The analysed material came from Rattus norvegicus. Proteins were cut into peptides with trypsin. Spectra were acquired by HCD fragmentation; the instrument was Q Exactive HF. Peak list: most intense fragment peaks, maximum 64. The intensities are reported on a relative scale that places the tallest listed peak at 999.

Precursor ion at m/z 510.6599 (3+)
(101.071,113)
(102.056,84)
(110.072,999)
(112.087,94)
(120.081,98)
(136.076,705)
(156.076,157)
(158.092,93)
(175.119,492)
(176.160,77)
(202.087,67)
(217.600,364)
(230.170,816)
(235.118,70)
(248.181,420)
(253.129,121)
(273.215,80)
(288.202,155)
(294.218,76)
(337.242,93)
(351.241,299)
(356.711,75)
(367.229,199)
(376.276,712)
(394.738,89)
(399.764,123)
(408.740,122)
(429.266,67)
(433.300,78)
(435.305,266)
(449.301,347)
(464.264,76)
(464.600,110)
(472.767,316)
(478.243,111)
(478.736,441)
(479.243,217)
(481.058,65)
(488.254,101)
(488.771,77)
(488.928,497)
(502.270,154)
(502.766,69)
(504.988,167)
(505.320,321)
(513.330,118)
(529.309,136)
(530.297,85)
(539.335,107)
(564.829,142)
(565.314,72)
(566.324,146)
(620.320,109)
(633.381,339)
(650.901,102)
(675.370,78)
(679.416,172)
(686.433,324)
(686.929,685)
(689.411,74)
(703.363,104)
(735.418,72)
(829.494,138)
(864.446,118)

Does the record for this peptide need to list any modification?
Yes, the following: a TMT 6/10/11-plex tag on the N-terminus, a TMT 6/10/11-plex tag on K1 and a TMT 6/10/11-plex tag on K7.

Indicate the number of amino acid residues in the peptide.
Length: 7 residues.

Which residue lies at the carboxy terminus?
K, that is, lysine.

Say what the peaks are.
101.07 Imm-Q, 102.06 Imm-E, 230.17 intact tag, 294.22 b1++, 351.24 b2++, 376.28 y1, 399.76 b3++, 449.30 b4++, 504.99 parent-NH3+++, 505.32 y2, 513.33 b5++, 633.38 y3, 829.49 y5

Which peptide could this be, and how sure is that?
(+229.16)-K(+229.16)NPVQEK(+229.16)
Est. probability: 0.99

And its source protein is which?
Activating signal cointegrator 1 complex subunit 1 (Ascc1, G3V619), residues 105 to 111.

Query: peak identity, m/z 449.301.
The signal at m/z 449.301 corresponds to b4++, namely the first 4 residues (KNPV), charge 2+.

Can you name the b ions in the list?
b1, b2, b3, b4 and b5.

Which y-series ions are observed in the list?
y1, y2, y3 and y5.